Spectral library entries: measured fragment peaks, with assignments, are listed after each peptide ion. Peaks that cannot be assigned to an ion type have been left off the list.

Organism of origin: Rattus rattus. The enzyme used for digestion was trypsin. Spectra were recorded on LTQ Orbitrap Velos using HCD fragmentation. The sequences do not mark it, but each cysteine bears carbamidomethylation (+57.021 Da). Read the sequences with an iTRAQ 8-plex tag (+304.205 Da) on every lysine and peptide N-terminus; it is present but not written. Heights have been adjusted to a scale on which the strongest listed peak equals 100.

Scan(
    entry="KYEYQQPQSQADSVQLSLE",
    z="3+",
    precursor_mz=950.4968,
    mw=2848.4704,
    masses=[101.07, 148.06, 261.14, 295.14, 305.21, 311.17, 313.15, 329.18, 369.26, 441.21, 450.79, 512.25, 515.31, 596.85, 597.34, 627.27, 660.87, 724.90, 725.40, 737.51, 773.44, 837.46, 837.96, 872.47, 880.98, 881.47, 936.00, 936.49, 945.00, 980.52, 1038.04, 1038.54, 1073.05, 1122.09, 1122.58, 1192.68, 1448.79],
    heights=[9, 19, 22, 5, 8, 16, 6, 6, 9, 11, 5, 4, 17, 9, 10, 12, 33, 95, 100, 12, 4, 26, 34, 9, 9, 8, 4, 11, 7, 9, 9, 17, 20, 5, 10, 4, 4],
    ion=["immonium Q", "y1", "y2", "internal PQS-H2O", "whole tag", "internal QLS-H2O", "internal PQS", "internal QLS", "b1²⁺", "internal QPQS", "b2²⁺", "internal PQSQA", "b3²⁺", "b4²⁺", "b4²⁺+i", "internal PQSQAD", "b5²⁺", "b6²⁺", "b6²⁺+i", "b1", "b7²⁺", "b8²⁺", "b8²⁺+i", "b9-NH3²⁺", "b9²⁺", "b9²⁺+i", "b10-H2O²⁺", "b10-NH3²⁺", "b10²⁺", "b11²⁺", "b12²⁺", "b12²⁺+i", "b13-NH3²⁺", "b14-H2O²⁺", "b14-NH3²⁺", "b4", "b6"]
)
How sure: 0.99

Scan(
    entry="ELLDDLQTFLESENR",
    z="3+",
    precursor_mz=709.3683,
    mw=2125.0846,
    masses=[101.07, 158.09, 175.12, 199.07, 199.18, 201.12, 212.10, 215.14, 217.08, 221.13, 227.18, 229.12, 230.11, 231.06, 233.16, 242.15, 243.13, 249.12, 261.16, 272.14, 289.16, 305.21, 342.20, 344.14, 362.20, 406.26, 418.20, 434.25, 457.23, 487.23, 488.21, 505.24, 519.34, 529.32, 547.34, 553.27, 616.27, 632.42, 634.28, 660.42, 729.35, 730.34, 747.36, 775.45, 872.46, 876.42, 877.41, 890.47, 894.43, 975.56, 977.46, 978.45, 995.48, 1003.56, 1105.53, 1106.52, 1107.51, 1123.53, 1131.62, 1214.65],
    heights=[8, 3, 11, 2, 2, 5, 11, 2, 2, 11, 1, 5, 3, 3, 5, 3, 4, 5, 2, 7, 20, 2, 3, 8, 1, 2, 5, 41, 4, 3, 3, 35, 4, 2, 45, 1, 7, 4, 41, 18, 3, 3, 41, 20, 3, 1, 2, 100, 27, 2, 2, 2, 25, 20, 2, 5, 2, 5, 5, 5],
    ion=["immonium Q", "y1-NH3", "y1", "internal ES-H2O", "internal LL-CO", "internal LD-CO", "internal QT-H2O", "internal LE-CO", "internal ES", "internal TF-CO", "internal LL", "internal LD", "internal QT", "internal DD", "internal FL-CO", "internal LQ", "internal LE", "internal TF", "internal FL", "y2-NH3", "y2", "whole tag", "internal LLD", "internal LDD", "internal TFL", "a1", "y3", "b1", "internal LLDD", "y4-H2O", "y4-NH3", "y4", "a2", "b2-H2O", "b2", "y9-H2O²⁺", "y5-H2O", "a3", "y5", "b3", "y6-H2O", "y6-NH3", "y6", "b4", "b5-H2O", "y7-H2O", "y7-NH3", "b5", "y7", "a6", "y8-H2O", "y8-NH3", "y8", "b6", "y9-H2O", "y9-NH3", "y9-NH3+i", "y9", "b7", "b8-H2O"]
)
How sure: 0.99

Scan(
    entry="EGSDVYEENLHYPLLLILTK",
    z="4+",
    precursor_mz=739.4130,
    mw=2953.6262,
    masses=[102.06, 110.07, 136.08, 183.15, 187.14, 199.18, 211.14, 215.14, 227.18, 233.13, 244.09, 259.09, 261.12, 273.14, 276.69, 293.11, 301.13, 305.21, 324.23, 374.21, 414.21, 422.15, 434.25, 437.31, 451.31, 487.29, 491.27, 511.27, 534.35, 536.20, 552.36, 647.44, 665.45, 693.33, 760.52, 778.53, 780.37, 780.86, 789.37, 792.40, 861.90, 862.40, 870.90, 919.43, 955.46, 966.96, 975.97, 1032.51, 1084.51, 1089.06, 1213.55, 1327.59, 1412.68, 1440.68],
    heights=[2, 44, 13, 4, 4, 15, 8, 5, 9, 3, 2, 2, 2, 4, 6, 2, 8, 7, 14, 5, 2, 2, 15, 4, 70, 2, 2, 4, 4, 2, 100, 10, 51, 22, 4, 10, 5, 7, 90, 24, 5, 7, 83, 11, 12, 2, 53, 25, 10, 8, 7, 15, 2, 21],
    ion=["immonium E", "immonium H", "immonium Y", "internal PL-CO", "internal LT-CO", "internal LL-CO", "internal PL", "internal LT", "internal LL", "internal YP-CO", "internal EN", "internal EE", "internal YP", "internal HY-CO", "y2²⁺", "internal YE", "internal HY", "whole tag", "y3-H2O²⁺", "internal YPL", "internal LHY", "internal YEE", "b1", "y5-H2O²⁺", "y1", "internal YPLL", "b2", "internal LHYP", "y2-H2O", "internal YEEN", "y2", "y3-H2O", "y3", "b4", "y4-H2O", "y4", "b11-H2O²⁺", "b11-NH3²⁺", "b11²⁺", "b5", "b12-H2O²⁺", "b12-NH3²⁺", "b12²⁺", "b13²⁺", "b6", "b14-H2O²⁺", "b14²⁺", "b15²⁺", "b7", "b16²⁺", "b8", "b9", "a10", "b10"]
)
How sure: 0.99